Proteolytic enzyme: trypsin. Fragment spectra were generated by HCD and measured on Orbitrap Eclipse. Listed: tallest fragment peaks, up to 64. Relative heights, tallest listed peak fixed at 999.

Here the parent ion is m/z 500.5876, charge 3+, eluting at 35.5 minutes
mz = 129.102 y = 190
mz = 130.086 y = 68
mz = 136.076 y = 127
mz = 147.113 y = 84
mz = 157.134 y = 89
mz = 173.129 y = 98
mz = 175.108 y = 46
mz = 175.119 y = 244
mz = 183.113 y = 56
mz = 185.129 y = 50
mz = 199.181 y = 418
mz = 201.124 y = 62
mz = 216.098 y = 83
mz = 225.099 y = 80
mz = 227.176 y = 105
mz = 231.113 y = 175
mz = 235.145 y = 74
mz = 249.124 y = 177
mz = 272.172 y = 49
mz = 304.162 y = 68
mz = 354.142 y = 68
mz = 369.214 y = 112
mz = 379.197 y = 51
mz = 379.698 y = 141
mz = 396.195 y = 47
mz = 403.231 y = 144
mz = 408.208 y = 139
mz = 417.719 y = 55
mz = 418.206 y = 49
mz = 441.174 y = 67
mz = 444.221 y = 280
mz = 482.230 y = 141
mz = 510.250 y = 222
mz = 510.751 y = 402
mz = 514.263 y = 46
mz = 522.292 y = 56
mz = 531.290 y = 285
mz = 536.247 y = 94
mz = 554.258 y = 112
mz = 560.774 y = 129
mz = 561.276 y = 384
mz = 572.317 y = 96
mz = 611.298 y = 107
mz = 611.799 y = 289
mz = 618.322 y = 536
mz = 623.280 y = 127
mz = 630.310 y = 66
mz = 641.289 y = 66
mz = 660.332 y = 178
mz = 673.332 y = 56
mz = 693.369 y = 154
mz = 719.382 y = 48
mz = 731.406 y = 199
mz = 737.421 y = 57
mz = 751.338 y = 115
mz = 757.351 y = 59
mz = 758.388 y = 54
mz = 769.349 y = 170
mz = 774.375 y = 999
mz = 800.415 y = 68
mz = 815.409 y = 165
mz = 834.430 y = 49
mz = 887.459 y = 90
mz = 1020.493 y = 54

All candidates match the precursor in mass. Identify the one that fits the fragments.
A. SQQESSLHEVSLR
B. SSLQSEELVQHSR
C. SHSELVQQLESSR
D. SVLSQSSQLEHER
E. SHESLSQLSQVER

The peptide is SHESLSQLSQVER (E). The counts of b and y ions that match are 2 for A, 1 for B, 5 for C, 2 for D and 12 for E.

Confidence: 0.99
Ion assignments:
| m/z | ion |
|---|---|
| 618.322 | y5 |
| 531.290 | y4 |
| 175.119 | y1 |
| 731.406 | y6 |
| 769.349 | b7 |
| 403.231 | y3 |
| 623.280 | b6-18 |
| 751.338 | b7-18 |
| 554.258 | b5 |
| 536.247 | b5-18 |
| 225.099 | b2 |
| 304.162 | y2 |
| 354.142 | b3 |
| 441.174 | b4 |
| 641.289 | b6 |
| 514.263 | y4-17 |
Likely interfering peptide: LINELNER (2+, m/z 500.78): b2 227.176, y3 418.206, y5 660.332, y6 774.375, y7 887.459